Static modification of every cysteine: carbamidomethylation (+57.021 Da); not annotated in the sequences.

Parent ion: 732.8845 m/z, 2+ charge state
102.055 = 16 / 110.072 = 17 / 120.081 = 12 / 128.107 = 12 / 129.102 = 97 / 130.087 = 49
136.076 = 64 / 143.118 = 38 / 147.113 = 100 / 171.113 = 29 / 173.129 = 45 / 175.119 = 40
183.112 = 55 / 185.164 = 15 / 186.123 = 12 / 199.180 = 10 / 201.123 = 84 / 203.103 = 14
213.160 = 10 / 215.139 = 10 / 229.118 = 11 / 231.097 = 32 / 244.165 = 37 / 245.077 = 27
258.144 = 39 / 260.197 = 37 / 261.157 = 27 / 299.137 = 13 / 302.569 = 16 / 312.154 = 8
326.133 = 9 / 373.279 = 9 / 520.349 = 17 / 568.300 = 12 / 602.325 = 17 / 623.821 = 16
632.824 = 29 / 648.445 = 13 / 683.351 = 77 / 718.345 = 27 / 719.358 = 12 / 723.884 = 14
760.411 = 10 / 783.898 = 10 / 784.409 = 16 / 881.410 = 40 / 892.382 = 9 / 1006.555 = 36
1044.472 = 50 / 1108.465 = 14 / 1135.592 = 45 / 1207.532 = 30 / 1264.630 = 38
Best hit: TVEEDNEKFLLK
Posterior probability: 0.99
Mods: none; Precursor error: +2.5 ppm; Intensity explained: 55%; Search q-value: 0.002; Observed mass: 1463.754 Da
Fragment assignments:
102.055: imm. E
120.081: imm. F
129.102: y1-H2O
130.087: y1-NH3
147.113: y1
173.129: a2
183.112: b2-H2O
201.123: b2
229.118: VE internal
245.077: ED internal
258.144: EK internal
260.197: y2
261.157: FL internal
312.154: b3-H2O
373.279: y3
520.349: y4
568.300: y9(2+)
623.821: y10-H2O(2+)
632.824: y10(2+)
648.445: y5
723.884: precursor-H2O(2+)
1006.555: y8
1135.592: y9
1264.630: y10

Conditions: The protease here was trypsin. The instrument used was Q Exactive HF.